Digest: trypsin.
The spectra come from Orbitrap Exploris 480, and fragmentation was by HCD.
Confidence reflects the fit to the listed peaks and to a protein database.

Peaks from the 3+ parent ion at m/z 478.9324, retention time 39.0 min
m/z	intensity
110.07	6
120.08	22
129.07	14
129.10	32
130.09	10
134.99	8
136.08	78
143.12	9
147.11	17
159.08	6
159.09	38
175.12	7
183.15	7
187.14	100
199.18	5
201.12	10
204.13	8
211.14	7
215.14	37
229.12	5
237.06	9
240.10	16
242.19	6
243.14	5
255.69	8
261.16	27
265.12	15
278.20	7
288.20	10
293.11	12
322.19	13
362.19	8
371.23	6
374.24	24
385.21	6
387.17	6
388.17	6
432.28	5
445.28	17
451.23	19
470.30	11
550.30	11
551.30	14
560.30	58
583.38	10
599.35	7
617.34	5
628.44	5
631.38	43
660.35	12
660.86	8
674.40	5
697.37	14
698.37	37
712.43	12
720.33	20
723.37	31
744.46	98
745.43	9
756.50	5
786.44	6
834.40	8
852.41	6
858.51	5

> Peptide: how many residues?
Length: 13 residues.

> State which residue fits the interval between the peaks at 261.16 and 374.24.
The spacing comes out at 113.08. That corresponds to leucine or isoleucine (L/I), residue mass 113.08.

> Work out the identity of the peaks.
129.10,y1-H2O+
130.09,y1-NH3+
136.08,Imm-Y
147.11,y1+
204.13,y2+
242.19,b2+
261.16,y3+
362.19,y7++
371.23,b3+
374.24,y4+
445.28,y5+
470.30,b4+
560.30,y6+
583.38,b5+
712.43,b6+
723.37,y7+
834.40,y8-H2O+
852.41,y8+

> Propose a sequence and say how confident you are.
1) LKEVLEYN(deam)ALGGK, 99%

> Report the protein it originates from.
Farnesyl pyrophosphate synthase (Fdps, Q920E5), residues 45 to 57.

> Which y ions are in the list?
y1, y2, y3, y4, y5, y6, y7 and y8.